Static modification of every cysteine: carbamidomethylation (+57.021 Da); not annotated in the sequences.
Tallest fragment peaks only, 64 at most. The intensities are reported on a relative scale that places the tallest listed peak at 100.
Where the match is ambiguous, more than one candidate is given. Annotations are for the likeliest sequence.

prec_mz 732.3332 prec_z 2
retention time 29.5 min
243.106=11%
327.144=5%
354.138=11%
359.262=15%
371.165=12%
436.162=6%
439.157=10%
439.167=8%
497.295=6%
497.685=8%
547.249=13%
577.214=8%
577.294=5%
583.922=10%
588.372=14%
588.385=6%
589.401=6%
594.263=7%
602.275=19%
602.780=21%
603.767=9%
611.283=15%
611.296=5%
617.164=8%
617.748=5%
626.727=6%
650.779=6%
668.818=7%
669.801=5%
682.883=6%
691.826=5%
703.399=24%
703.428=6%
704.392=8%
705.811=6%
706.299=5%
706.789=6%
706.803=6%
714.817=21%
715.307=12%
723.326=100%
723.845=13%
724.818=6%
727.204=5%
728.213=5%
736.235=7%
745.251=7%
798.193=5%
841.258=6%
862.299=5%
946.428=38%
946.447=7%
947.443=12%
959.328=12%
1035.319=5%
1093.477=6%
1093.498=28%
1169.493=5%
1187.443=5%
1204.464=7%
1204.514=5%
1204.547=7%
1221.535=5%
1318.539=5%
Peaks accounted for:
359.262  y3 +VIK
588.372  y5 +TQ
703.399  y6 +D
946.428  y7 +Y(+79.97)
1093.498  y8 +F
547.249  y8(2+)
1221.535  y9 +Q
611.283  y9(2+)
243.106  b2 +QN
371.165  b3 +Q
1204.464  b9
1204.514  y9-NH3
602.275  y9-H2O(2+)
354.138  b3-NH3
959.328  b7-H2O
1187.443  b9-NH3
723.326  precursor-H2O(2+)
602.780  y9-H2O(2+)+i
Sequence: QNQFY(+79.97)DTQVIK (99%)
Modified residues: phosphorylation on Y5; Chemical formula: C62H95N16O23P; Calculated mass: 1462.6494 Da; Intensity explained: 52%; Protein: Heterogeneous nuclear ribonucleoprotein U-like protein 1 (HNRNPUL1, Q9BUJ2); Position in protein: 107-117; Taxon: Homo sapiens; Residues whose order the peaks leave open: Q1-N2, T7-Q8, I10-K11

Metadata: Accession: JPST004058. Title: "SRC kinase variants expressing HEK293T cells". Material from Homo sapiens was analysed. Sample conditions: strain: HEK293T; material: cell lysate; extract: TiO2 phosphopeptide enrichment. The digest was prepared with trypsin.